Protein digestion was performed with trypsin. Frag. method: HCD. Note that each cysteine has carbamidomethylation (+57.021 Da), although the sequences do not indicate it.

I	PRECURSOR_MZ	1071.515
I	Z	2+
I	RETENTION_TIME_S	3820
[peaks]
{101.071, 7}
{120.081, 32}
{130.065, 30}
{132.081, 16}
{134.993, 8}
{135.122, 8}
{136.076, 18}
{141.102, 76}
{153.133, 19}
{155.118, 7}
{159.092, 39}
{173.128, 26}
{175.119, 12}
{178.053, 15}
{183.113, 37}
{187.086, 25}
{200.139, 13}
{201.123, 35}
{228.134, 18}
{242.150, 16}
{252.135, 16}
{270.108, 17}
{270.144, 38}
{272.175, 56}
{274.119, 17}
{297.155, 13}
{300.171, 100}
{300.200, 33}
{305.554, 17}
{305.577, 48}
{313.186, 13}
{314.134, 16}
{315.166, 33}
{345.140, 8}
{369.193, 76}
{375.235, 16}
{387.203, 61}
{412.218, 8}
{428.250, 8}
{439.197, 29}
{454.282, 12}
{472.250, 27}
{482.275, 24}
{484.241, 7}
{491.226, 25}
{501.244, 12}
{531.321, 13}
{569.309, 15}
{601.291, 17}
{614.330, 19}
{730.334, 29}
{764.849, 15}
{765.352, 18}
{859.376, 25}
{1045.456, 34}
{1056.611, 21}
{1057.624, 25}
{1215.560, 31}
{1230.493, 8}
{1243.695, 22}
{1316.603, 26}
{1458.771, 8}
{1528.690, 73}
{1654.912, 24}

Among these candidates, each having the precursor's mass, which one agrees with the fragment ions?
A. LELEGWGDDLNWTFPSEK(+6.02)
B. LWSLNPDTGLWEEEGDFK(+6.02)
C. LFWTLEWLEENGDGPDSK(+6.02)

Candidate B.

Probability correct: 99%
Labelled peaks:
120.081 immonium F
135.122 y1-H2O+
153.133 y1+
159.092 immonium W
173.128 internal SL-CO
183.113 internal SL-H2O
200.139 internal LN-CO
201.123 internal SL
228.134 internal LN
272.175 a2+
274.119 internal WS
297.155 internal SLN-H2O
300.171 b2+
300.200 y2+
314.134 internal PDT
315.166 internal SLN
369.193 b3-H2O+
387.203 b3+
412.218 internal SLNP
472.250 y4+
482.275 b4-H2O+
484.241 internal PDTGL
501.244 internal WSLN
601.291 y5+
614.330 b5+
730.334 y6+
764.849 y13++
765.352 y13++ M+1
859.376 y7+
1045.456 y8+
1215.560 y10+
1316.603 y11+
1528.690 y13+